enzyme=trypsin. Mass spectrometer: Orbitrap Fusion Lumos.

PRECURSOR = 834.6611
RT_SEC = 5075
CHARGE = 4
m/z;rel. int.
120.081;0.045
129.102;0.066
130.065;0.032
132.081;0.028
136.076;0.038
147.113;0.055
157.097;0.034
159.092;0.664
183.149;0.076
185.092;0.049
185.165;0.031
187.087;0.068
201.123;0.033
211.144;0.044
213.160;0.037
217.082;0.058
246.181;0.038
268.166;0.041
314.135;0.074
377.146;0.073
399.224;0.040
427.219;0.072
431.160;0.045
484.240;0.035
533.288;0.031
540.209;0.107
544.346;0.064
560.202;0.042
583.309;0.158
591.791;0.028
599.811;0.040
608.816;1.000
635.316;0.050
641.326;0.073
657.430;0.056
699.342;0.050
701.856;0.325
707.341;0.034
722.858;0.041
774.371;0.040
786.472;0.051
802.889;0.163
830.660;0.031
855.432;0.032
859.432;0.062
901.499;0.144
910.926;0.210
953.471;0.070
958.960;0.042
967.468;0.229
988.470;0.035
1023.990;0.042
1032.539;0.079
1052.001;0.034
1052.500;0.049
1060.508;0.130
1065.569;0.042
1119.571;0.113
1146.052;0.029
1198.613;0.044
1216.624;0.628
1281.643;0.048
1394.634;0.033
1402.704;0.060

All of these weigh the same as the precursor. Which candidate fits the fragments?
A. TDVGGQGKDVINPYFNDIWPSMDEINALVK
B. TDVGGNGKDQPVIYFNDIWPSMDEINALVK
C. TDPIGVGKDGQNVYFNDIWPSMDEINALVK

C (TDPIGVGKDGQNVYFNDIWPSMDEINALVK). b and y ions matched in the spectrum: 19 for A, 19 for B and 24 for C.

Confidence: 0.99
Identified fragments:
imm(F) 120.081
y1-H2O+ 129.102
imm(Y) 136.076
y1+ 147.113
internal GV 157.097
imm(W) 159.092
internal PI-CO 183.149
internal PS 185.092
internal LV-CO 185.165
internal PI 211.144
internal LV 213.160
b2+ 217.082
y2+ 246.181
internal PIG 268.166
b3+ 314.135
internal FND 377.146
a4+ 399.224
b4+ 427.219
internal PSMD 431.160
b5+ 484.240
internal YFND 540.209
y5+ 544.346
internal PSMDE 560.202
b6+ 583.309
b12++ 591.791
y11-H2O++ 599.811
y11++ 608.816
b13++ 641.326
y6+ 657.430
y12++ 701.856
b14++ 722.858
y7+ 786.472
y8+ 901.499
b17++ 910.926
b18-NH3++ 958.960
b18++ 967.468
y9+ 1032.539
b19-NH3++ 1052.001
b19-NH3++ iso1 1052.500
b19++ 1060.508
y10+ 1119.571
y11-H2O+ 1198.613
y11+ 1216.624
b13+ 1281.643
y12+ 1402.704